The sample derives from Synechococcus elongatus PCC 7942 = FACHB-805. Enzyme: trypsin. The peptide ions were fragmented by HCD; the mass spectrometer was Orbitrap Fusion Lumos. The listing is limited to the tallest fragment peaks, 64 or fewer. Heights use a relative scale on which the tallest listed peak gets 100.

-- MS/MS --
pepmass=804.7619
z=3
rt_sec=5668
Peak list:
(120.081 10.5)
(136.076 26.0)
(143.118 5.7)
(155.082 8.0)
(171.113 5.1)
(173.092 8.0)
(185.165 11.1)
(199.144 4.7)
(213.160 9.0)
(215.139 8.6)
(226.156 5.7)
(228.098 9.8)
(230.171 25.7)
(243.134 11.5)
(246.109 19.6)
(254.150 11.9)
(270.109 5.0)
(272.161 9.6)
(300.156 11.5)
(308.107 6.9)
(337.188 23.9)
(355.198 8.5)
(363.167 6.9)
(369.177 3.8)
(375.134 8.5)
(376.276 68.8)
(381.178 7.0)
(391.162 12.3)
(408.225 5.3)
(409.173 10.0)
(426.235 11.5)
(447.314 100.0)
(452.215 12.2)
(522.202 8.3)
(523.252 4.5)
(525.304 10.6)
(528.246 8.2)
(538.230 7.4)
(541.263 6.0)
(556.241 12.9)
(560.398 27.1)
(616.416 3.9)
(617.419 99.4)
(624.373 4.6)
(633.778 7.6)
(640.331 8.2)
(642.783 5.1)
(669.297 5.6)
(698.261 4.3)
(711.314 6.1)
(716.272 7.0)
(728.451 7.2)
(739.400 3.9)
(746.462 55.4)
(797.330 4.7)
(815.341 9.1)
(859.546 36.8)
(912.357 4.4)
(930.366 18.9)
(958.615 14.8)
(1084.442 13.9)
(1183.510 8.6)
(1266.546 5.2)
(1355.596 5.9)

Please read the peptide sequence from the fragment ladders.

Taking the precursor at m/z 804.7619 with its charge of 3+, we get a neutral mass of 2411.264 Da.

y ions: C-terminus first, starting mass water plus a proton (19.018):
y1 376.276: +357.258 = K(+229.16)
y2 447.314: +71.038 = A
y3 560.398: +113.084 = L/I
y4 617.419: +57.021 = G
y5 746.462: +129.043 = E
y6 859.546: +113.084 = L/I
y7 958.615: +99.069 = V
From: last y ion; to: whole peptide (MH+); difference: 1453.66 = a gap that this step does not resolve

From the N-terminus, the b series, with one proton (1.007) as its origin:
b(n) 246.109: +245.102 = tentatively M + N, order unknown
b(n) 409.173: +163.064 = Y
b(n) 556.241: +147.068 = F
b(n) 716.272: +160.031 = C(+57.02)
b(n) 815.341: +99.069 = V
b(n) 930.366: +115.025 = D
b(n) 1084.442: +154.076 = tentatively G + P, order unknown
b(n) 1183.510: +99.068 = V
b(n) 1355.596: +172.086 = tentatively A + T, order unknown

Across the two ladders, b 1355.596 to the complement of y 958.615: 99.07 = V

Result: {245.102}YFC[Carbamidomethyl]VD{154.076}V{172.086}VVLEGLAK[TMT6plex], incomplete where a mass is shown. Each L may be isoleucine.

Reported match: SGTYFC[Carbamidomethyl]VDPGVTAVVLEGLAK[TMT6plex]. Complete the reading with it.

The gap of 245.102 is SGT, calculated 245.101.
The gap of 154.076 is PG, calculated 154.074.
The gap of 172.086 is TA, calculated 172.085.
Peptide mass: 2411.261 Da (calculated).

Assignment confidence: 0.99
Marked peaks:
447.31	y_2
617.42	y_4
376.28	y_1
746.46	y_5
859.55	y_6
560.40	y_3
136.08	Y immonium
230.17	whole tag
246.11	b_3
930.37	b_8
958.62	y_7
1084.44	b_10
556.24	b_5
391.16	b_4-18
254.15	internal-PGV
426.24	internal-PGVTA
243.13	internal-LE
300.16	internal-LEG
185.17	internal-VL-28
525.30	internal-PGVTAV
120.08	F immonium
409.17	b_4
228.10	b_3-18
272.16	internal-VTA
815.34	b_7
213.16	internal-VL
1183.51	b_11
215.14	internal-LE-28
355.20	internal-PGVT
375.13	internal-C[Carbamidomethyl]VD
522.20	internal-FC[Carbamidomethyl]VD
528.25	a_5
155.08	internal-PG
173.09	internal-TA
538.23	b_5-18
728.45	y_5-18
716.27	b_6
381.18	a_4
308.11	internal-FC[Carbamidomethyl]
1355.60	b_13
143.12	internal-AV-28
1266.55	b_12-18
171.11	internal-AV
270.11	internal-DPG
199.14	internal-VV
797.33	b_7-18
912.36	b_8-18
698.26	b_6-18
369.18	internal-VDPG